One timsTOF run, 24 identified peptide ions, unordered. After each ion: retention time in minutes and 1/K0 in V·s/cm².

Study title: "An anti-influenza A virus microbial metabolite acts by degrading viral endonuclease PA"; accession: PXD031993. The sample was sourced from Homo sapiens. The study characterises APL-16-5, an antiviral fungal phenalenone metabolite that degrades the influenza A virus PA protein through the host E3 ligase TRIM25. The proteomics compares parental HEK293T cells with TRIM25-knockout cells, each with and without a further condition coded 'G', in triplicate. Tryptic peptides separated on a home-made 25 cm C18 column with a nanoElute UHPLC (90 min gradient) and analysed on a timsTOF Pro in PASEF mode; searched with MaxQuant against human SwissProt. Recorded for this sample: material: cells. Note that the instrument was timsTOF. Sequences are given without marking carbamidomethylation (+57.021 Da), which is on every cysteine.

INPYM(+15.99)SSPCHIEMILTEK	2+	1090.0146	56.0	1.242
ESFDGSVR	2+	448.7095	14.4	0.795
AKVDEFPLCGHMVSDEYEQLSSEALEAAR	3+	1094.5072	73.2	1.119
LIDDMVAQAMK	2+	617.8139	54.1	0.937
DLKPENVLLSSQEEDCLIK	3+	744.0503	62.3	0.919
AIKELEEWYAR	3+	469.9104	45.3	0.809
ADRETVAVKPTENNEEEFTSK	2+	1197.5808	20.2	1.259
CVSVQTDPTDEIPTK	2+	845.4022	34.1	1.072
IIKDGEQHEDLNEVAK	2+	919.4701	14.9	1.126
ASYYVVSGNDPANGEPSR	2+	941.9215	30.9	1.107
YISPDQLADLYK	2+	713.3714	62.8	1.031
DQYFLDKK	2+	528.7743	21.9	0.876
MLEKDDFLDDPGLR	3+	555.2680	50.2	0.846
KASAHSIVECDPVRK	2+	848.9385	9.6	1.072
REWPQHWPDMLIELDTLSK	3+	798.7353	78.6	0.935
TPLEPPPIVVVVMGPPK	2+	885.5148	84.6	1.106
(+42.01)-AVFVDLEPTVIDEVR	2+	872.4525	89.7	1.111
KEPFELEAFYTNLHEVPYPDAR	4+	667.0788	71.0	0.959
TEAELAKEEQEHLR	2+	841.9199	17.9	1.121
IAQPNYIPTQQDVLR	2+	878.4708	49.7	1.104
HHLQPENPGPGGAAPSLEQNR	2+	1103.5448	19.5	1.187
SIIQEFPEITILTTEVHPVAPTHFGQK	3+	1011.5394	82.2	1.184
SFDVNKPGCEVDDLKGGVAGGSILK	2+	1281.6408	48.9	1.324
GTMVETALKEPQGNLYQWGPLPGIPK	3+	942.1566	75.9	1.018